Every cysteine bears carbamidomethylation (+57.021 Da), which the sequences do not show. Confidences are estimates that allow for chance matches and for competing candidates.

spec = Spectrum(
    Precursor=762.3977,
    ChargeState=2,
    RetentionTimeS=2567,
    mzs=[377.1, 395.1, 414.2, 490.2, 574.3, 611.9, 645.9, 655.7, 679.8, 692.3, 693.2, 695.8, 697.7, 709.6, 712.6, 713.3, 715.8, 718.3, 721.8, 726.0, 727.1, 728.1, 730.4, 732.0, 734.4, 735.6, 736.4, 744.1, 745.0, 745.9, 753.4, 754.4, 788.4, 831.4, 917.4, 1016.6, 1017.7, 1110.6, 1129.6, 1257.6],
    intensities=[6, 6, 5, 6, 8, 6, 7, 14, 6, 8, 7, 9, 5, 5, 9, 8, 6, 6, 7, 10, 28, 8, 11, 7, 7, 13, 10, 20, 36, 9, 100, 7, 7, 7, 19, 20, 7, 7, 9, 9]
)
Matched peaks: 414.2: y4 | 574.3: y5 +C | 788.4: y7 +TL | 917.4: y8 +E | 1016.6: y9 +V | 1129.6: y10 +I | 1257.6: y11 +Q | 395.1: b3 +EHQ | 1110.6: b9 | 377.1: b3-18 | 490.2: b4-18 | 718.3: b6-18 | 753.4: parent-18^2+ | 1017.7: y9 M+1
Putative peptide: EHQIVETLCPGLK (high)
Modifications: only the fixed ones | Elemental formula: C66H110N18O21S | Theoretical neutral mass: 1522.7814 Da | Measured neutral mass: 1522.781 Da

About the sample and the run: Protein digestion was performed with trypsin. These are CID spectra. Fragment masses are of low resolution, good to about 0.5 m/z.